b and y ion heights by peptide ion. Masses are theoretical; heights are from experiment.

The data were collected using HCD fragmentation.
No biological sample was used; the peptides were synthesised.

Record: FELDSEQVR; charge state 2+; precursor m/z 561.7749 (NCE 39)
175.12	27 y1
274.19	7 y2
277.12	54 b2
402.25	18 y3
531.29	11 y4
618.32	90 y5
733.35	70 y6
846.43	100 y7
975.47	24 y8

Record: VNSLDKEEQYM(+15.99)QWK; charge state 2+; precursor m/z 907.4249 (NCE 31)
147.11	36 y1
214.12	78 b2
301.15	95 b3
333.19	100 y2
414.23	9 b4
461.25	39 y3
529.26	42 b5
603.79	12 b10^2
608.29	41 y4
643.30	27 y9^2
657.36	11 b6
677.30	13 b11^2
700.81	21 y10^2
741.33	9 b12^2
757.35	28 y11^2
771.35	40 y5
786.40	38 b7
800.87	73 y12^2
834.37	17 b13^2
857.89	59 y13^2
899.41	67 y6
915.44	39 b8
1028.45	58 y7
1043.50	26 b9
1157.49	85 y8
1206.56	34 b10
1285.59	42 y9
1353.60	13 b11
1400.62	52 y10
1481.66	20 b12

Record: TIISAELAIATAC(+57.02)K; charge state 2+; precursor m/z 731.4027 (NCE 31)
147.11	10 y1
215.14	100 b2
307.14	22 y2
328.22	11 b3
378.18	20 y3
415.26	3 b4
479.23	37 y4
486.29	2 b5
550.27	44 y5
615.33	3 b6
663.35	32 y6
734.39	50 y7
799.46	3 b8
847.47	36 y8
976.51	34 y9
1047.55	32 y10
1134.58	78 y11
1247.67	52 y12